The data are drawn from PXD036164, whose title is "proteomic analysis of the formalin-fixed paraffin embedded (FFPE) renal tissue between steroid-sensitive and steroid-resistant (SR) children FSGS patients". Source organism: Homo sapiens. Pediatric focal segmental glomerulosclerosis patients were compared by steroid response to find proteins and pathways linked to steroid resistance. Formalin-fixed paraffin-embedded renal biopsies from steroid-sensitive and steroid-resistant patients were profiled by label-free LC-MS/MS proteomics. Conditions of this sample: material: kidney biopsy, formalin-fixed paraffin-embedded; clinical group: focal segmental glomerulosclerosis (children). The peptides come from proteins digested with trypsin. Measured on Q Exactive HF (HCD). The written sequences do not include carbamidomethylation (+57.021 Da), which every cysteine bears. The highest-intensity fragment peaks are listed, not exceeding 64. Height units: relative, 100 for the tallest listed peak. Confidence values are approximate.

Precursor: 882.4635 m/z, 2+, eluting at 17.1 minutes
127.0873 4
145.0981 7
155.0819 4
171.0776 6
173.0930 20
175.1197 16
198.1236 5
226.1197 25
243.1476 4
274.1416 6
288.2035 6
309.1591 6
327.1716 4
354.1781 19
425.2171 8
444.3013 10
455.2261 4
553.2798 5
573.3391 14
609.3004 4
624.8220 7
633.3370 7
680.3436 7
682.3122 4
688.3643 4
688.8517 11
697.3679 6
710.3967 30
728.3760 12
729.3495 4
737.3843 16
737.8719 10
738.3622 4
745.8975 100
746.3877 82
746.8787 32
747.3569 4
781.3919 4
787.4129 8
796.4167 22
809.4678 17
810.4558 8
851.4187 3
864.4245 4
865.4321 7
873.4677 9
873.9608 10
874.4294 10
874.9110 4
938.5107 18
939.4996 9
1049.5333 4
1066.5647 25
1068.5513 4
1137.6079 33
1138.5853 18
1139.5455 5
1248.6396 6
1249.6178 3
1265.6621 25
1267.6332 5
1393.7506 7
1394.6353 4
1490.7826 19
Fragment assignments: 175.1197 [y1 +R], 288.2035 [y2 +L], 573.3391 [y4 +EK(fo)], 710.3967 [y5 +H], 809.4678 [y6 +V], 938.5107 [y7 +E], 1066.5647 [y8 +Q], 1137.6079 [y9 +A], 1265.6621 [y10 +Q], 633.3370 [y10(2+)], 697.3679 [y11(2+) +Q], 1490.7826 [y12 +P], 745.8975 [y12(2+)], 796.4167 [y13(2+) +T], 173.0930 [b2 +TA], 274.1416 [b3 +T], 1248.6396 [y10-NH3], 624.8220 [y10-NH3(2+)], 688.3643 [y11-H2O(2+)], 688.8517 [y11-NH3(2+)], 737.3843 [y12-NH3(2+)], 787.4129 [y13-H2O(2+)], 155.0819 [b2-H2O], 609.3004 [b6-H2O], 680.3436 [b7-H2O], 145.0981 [a2], 198.1236 [internal-PQ-CO], 226.1197 [internal-PQ], 354.1781 [internal-PQQ], 425.2171 [internal-PQQA], 455.2261 [internal-TPQQ], 553.2798 [internal-PQQAQ]
Interpretation: TATPQQAQEVHEK(fo)LR, 0.90
Mods: formylation on K13
Elemental formula: C74H122N24O26
Calculated monoisotopic mass: 1762.8962 Da
Cleavages seen: 12 of 14
Species: Homo sapiens
Observed mass: 1762.912 Da